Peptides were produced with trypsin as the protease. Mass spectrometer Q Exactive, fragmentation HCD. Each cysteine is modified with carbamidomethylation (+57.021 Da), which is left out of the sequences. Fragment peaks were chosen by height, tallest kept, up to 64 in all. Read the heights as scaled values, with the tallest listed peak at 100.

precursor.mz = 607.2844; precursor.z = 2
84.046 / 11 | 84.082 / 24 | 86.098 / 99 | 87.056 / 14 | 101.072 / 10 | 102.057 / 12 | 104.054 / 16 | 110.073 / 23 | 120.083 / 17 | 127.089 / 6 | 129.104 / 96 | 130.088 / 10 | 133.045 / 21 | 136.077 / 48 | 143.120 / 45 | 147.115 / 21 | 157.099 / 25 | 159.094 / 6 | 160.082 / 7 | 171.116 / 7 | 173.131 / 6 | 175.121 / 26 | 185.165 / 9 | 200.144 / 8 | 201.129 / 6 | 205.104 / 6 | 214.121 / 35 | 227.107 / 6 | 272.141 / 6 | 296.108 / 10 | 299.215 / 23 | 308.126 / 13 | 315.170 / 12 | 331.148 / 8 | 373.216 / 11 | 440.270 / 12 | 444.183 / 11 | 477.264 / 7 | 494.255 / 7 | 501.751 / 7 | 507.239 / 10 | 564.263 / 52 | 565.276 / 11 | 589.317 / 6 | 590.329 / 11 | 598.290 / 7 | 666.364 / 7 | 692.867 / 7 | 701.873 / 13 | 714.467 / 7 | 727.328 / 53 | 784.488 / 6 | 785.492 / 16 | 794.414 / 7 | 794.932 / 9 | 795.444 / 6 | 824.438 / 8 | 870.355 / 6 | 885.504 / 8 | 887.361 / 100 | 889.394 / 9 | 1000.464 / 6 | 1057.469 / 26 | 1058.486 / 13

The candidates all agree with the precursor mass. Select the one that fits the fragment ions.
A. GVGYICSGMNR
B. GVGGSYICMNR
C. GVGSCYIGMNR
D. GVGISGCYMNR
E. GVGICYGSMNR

E, peptide GVGICYGSMNR. A count of matched b and y ions gives 5 for A, 4 for B, 4 for C, 6 for D and 9 for E.

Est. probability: 99%
Ion assignments:
m/z 887.361: y7
m/z 86.098: imm. L/I
m/z 129.104: a2
m/z 727.328: y6
m/z 564.263: y5
m/z 136.077: imm. Y
m/z 143.120: int. GI-28
m/z 214.121: b3
m/z 175.121: y1
m/z 1057.469: y9
m/z 157.099: b2
m/z 133.045: imm. C(cam)
m/z 104.054: imm. M
m/z 87.056: imm. N
m/z 308.126: int. YGS
m/z 444.183: y7^2
m/z 507.239: y4
m/z 331.148: int. GIC
m/z 171.116: int. GI
m/z 272.141: y2-17